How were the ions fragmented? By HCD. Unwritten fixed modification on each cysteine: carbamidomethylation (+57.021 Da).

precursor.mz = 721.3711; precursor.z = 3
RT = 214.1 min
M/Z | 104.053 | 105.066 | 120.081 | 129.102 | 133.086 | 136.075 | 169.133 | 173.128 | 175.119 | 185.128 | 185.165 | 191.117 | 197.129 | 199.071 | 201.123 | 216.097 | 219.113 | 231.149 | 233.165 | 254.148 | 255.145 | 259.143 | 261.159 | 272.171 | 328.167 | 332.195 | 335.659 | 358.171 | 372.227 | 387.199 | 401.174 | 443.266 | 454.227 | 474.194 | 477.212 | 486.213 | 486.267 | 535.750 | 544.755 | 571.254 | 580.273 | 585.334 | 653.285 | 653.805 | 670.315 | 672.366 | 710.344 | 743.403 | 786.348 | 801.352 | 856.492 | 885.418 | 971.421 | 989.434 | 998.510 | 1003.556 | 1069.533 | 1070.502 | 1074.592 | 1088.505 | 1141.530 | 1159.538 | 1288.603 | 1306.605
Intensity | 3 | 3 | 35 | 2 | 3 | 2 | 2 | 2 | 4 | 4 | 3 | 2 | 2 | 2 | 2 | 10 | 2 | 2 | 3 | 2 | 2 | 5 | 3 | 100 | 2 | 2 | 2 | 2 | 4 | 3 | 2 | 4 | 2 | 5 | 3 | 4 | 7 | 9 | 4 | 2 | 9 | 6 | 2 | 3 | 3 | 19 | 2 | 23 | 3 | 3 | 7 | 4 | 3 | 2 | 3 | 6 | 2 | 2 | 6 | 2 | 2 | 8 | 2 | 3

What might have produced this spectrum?
SQSGNPVMSTVAFLASVVDPR
Estimated confidence: firm, 99%

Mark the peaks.
175.119 = y1 +R, 272.171 = y2 +P, 387.199 = y3 +D, 486.267 = y4 +V, 585.334 = y5 +V, 672.366 = y6 +S, 743.403 = y7 +A, 856.492 = y8 +L, 1003.556 = y9 +F, 1074.592 = y10 +A, 216.097 = b2 +SQ, 474.194 = b5 +SGN, 670.315 = b7 +PV, 801.352 = b8 +M, 989.434 = b10 +ST, 1088.505 = b11 +V, 1159.538 = b12 +A, 1306.605 = b13 +F, 255.145 = y2-NH3, 199.071 = b2-NH3, 653.285 = b7-NH3, 971.421 = b10-H2O, 1141.530 = b12-H2O, 1288.603 = b13-H2O, 169.133 = int. PV-CO, 173.128 = int. TV-CO, 185.128 = int. LA, 191.117 = int. AF-CO, 197.129 = int. PV, 201.123 = int. TV, 219.113 = int. AF, 233.165 = int. FL-CO, 261.159 = int. FL, 328.167 = int. PVM, 332.195 = int. AFL, 104.053 = imm(M), 120.081 = imm(F)

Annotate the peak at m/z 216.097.
For m/z 216.097, the assignment is b2: the first 2 residues (SQ), charge 1+.

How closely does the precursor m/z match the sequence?
By calculation the m/z is 721.3685, which means an error of +3.6 ppm.